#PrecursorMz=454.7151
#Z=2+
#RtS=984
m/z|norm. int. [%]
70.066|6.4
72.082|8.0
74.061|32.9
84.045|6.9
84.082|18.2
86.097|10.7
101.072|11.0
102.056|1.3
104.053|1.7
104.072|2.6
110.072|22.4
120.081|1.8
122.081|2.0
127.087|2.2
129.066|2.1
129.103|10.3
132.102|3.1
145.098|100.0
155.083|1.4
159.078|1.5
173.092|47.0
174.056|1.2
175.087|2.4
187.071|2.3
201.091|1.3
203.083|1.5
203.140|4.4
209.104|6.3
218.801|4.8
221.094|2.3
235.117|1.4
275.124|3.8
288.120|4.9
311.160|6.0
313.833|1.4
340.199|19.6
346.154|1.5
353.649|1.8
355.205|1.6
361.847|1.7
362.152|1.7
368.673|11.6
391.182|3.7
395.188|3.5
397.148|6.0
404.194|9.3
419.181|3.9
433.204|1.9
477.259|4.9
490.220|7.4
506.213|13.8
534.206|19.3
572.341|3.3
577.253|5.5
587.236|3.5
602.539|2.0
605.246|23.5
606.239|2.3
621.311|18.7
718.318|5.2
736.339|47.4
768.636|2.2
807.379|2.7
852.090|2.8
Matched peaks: 145.10 -> a2 | 736.34 -> y7 | 173.09 -> b2 | 74.06 -> a1 | 110.07 -> imm H | 340.20 -> y3 | 621.31 -> y6 | 368.67 -> y7 2+ | 86.10 -> imm L/I | 404.19 -> y8 2+ | 209.10 -> internal HA | 311.16 -> y6 2+ | 397.15 -> internal DGSH | 288.12 -> b3 | 477.26 -> y4 | 203.14 -> y2 | 419.18 -> internal GSHH | 275.12 -> internal HH | 395.19 -> y8-H2O 2+ | 132.10 -> y1 | 807.38 -> y8 | 187.07 -> internal AD | 353.65 -> b7 2+ | 159.08 -> internal AD-CO | 155.08 -> b2-H2O
ID: TADGSHHAL
Conf.: firm
Competing matches: nothing close
Mass error: +0.9 ppm | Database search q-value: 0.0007

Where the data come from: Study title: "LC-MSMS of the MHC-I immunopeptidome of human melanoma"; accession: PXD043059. Species: Homo sapiens. Experimental condition: extract: MHC class I immunoprecipitated peptides. These are peptides measured without any protease digest. Instrument | orbitrap.